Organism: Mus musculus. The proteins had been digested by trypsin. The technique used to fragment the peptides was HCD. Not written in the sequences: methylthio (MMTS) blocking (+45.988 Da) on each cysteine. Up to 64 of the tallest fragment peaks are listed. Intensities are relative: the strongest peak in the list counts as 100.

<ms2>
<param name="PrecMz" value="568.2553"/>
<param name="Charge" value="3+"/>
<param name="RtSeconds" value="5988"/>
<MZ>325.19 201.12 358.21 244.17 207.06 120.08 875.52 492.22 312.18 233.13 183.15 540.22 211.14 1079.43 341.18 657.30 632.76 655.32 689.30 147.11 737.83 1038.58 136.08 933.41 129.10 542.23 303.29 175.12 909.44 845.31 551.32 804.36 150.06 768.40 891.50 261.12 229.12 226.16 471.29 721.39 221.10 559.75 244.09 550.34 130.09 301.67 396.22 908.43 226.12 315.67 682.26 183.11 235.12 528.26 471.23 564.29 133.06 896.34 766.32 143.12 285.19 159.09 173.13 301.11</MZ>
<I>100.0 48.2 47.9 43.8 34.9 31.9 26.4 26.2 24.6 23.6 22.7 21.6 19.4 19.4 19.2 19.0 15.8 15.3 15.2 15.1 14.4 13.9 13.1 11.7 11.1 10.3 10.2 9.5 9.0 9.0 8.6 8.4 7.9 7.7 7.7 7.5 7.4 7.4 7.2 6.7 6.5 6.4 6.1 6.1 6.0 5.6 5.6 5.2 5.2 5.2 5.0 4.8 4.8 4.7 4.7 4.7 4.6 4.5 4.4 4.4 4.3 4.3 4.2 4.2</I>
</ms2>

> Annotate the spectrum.
147.11 y1; 682.26 y6; 845.31 y7; 1079.43 y9; 540.22 y9++; 632.76 y11++; 689.30 y12++; 737.83 y13++; 492.22 y13+++; 229.12 b2; 721.39 b7; 129.10 y1-H2O; 130.09 y1-NH3; 201.12 a2; 396.22 internal PLGQ; 136.08 immonium Y

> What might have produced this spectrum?
DLPLGQPHYDSPSCK
Match confidence: 99%